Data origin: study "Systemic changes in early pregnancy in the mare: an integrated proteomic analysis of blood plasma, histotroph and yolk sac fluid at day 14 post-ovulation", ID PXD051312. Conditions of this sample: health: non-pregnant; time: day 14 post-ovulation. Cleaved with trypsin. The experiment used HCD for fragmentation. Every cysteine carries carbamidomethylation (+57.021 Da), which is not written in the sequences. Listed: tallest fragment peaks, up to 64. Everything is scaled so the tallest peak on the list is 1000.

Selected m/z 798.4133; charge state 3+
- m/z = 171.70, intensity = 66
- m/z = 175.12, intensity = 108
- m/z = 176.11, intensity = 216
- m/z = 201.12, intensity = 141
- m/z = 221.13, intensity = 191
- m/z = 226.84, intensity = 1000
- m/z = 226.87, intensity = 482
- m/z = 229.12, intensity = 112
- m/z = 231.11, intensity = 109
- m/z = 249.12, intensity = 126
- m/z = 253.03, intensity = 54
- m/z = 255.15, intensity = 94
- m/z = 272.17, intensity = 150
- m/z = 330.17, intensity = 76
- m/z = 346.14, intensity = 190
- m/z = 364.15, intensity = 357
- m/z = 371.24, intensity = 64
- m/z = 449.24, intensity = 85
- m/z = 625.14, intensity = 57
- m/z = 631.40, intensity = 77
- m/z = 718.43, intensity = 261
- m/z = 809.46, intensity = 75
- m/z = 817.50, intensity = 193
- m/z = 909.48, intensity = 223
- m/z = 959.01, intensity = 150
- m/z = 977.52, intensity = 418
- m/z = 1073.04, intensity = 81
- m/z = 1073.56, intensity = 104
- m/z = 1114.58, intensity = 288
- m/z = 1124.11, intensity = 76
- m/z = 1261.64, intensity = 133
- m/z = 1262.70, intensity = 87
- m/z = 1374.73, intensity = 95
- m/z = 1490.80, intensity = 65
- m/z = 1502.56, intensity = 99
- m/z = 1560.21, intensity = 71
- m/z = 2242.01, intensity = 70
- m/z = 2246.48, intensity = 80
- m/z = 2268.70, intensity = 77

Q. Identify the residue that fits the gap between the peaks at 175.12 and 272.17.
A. A difference of 97.05 is observed; it matches proline (P), residue mass 97.05.

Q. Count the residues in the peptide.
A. A total of 20 residues.

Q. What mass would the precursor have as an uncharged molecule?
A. That works out to 2392.218 Da: (m/z − 1.00728) × 3.

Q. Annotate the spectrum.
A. 175.12: y1, 272.17: y2, 371.24: y3, 631.40: y5, 718.43: y6, 817.50: y7, 977.52: y8, 1114.58: y9, 1261.64: y10, 1374.73: y11, 909.48: y15++, 959.01: y16++, 1073.04: y18++, 249.12: b2, 364.15: b3, 255.15: y2-NH3, 231.11: b2-H2O, 346.14: b3-H2O, 221.13: a2, 201.12: internal-DL-CO, 229.12: internal-DL, 330.17: internal-TDL

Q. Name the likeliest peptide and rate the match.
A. FTDLVAEKDLFHCVSFIVPR
Assignment confidence: very strong, 99%

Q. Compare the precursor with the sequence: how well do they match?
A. The theoretical value, m/z 798.4156, yields a relative error of -2.9 ppm.

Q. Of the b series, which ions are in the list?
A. b2 and b3.

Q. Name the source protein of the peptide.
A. Alpha-2-macroglobulin (A2M, F6RI47), residues 74 to 93.

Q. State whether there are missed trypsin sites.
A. The enzyme failed to cut after K8, giving a count of 1.